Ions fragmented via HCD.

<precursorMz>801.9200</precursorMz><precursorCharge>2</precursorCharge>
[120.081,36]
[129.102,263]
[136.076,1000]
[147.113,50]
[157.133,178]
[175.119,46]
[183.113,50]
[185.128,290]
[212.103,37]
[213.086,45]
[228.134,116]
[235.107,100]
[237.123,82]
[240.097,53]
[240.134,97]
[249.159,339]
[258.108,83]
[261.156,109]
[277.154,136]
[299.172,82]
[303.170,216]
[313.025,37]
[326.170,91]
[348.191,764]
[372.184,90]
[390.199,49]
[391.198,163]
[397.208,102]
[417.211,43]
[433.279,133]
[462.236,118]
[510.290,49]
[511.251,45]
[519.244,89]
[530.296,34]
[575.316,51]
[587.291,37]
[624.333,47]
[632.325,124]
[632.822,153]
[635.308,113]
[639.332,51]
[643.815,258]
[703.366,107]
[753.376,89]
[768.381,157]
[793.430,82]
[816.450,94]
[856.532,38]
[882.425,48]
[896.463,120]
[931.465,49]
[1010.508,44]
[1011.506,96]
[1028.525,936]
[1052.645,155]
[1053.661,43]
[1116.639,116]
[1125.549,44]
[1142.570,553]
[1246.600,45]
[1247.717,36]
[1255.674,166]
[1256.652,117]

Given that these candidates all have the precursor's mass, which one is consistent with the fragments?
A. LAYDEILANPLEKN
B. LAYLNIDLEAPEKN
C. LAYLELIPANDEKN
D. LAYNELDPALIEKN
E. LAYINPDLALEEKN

Option E. Looking at matched b and y ions, we get 5 for A, 8 for B, 6 for C, 6 for D and 12 for E.

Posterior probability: 99%
Fragment matches: y2 261.16; y3 390.20; y4 519.24; y5 632.33; y6 703.37; y7 816.45; y8 931.47; y9 1028.53; y10 1142.57; b2 185.13; b3 348.19; b5 575.32; y3-H2O 372.18; y9-H2O 1010.51; y9-NH3 1011.51; y10-NH3 1125.55; a2 157.13; internal-NP 212.10; internal-PD 213.09; internal-IN 228.13; internal-AY 235.11; internal-YI-CO 249.16; internal-YI 277.15; internal-PDL 326.17; internal-YIN 391.20; internal-PDLA 397.21; internal-AYIN 462.24; internal-PDLAL 510.29; internal-PDLALE 639.33; Y immonium 136.08